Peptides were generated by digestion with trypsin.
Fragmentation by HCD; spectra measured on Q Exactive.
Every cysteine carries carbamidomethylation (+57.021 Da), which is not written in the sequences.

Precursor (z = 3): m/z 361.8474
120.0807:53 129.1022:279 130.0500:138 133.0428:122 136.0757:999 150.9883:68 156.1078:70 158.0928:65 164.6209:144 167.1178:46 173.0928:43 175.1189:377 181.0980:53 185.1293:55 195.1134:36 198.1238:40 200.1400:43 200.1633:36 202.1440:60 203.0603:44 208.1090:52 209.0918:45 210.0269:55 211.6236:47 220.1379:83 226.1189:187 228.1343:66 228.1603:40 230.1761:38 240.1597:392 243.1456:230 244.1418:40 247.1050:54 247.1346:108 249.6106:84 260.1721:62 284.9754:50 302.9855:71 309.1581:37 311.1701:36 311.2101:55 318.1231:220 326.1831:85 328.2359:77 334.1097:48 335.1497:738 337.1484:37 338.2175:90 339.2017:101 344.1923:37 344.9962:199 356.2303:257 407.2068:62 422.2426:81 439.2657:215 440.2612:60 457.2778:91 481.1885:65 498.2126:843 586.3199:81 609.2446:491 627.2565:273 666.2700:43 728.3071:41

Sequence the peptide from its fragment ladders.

The uncharged mass of the precursor at m/z 361.8474 (3+) is 1082.520 Da.

y ions: C-terminus first, starting mass water plus a proton (19.018):
y1 175.1189: +156.1011 = R
y2 335.1497: +160.0308 = C(+57.02)
y3 498.2126: +163.0629 = Y
y4 627.2565: +129.0439 = E
y5 728.3071: +101.0506 = T
Step from the last y ion to MH+: 355.22 = an open gap

From a start of one proton (1.007), the b ions read from the N-terminal end:
b2 243.1456: +242.1383 = tentatively E + L/I, or K + N, order unknown
b3 356.2303: +113.0847 = L/I
b4 457.2778: +101.0475 = T
b5 586.3199: +129.0421 = E
MH+ less water exceeds the last b ion by 479.20, corresponding to an open gap

Together the steps give <gap 242.1383>LTEYCR, with each open stretch written as its mass. Read L as L or I.

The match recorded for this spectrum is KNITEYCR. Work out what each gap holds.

242.1383 Da is KN, whose residues add up to 242.138.
Whole peptide: calculated 1082.518 Da, measured 1082.520.

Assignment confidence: 99%
Identified fragments:
y1 175.12
y2 335.15
y3 498.21
y3^2 249.61
y4 627.26
y5 728.31
b2 243.15
b3 356.23
b4 457.28
b5 586.32
y1-NH3 158.09
y2-NH3 318.12
y3-NH3 481.19
y4-H2O 609.24
b2-NH3 226.12
b3-H2O 338.22
b3-NH3 339.20
b4-H2O 439.27
b4-H2O^2 220.14
a3 328.24
NI-CO internal 200.14
NI internal 228.13
C(cam) immonium 133.04
Y immonium 136.08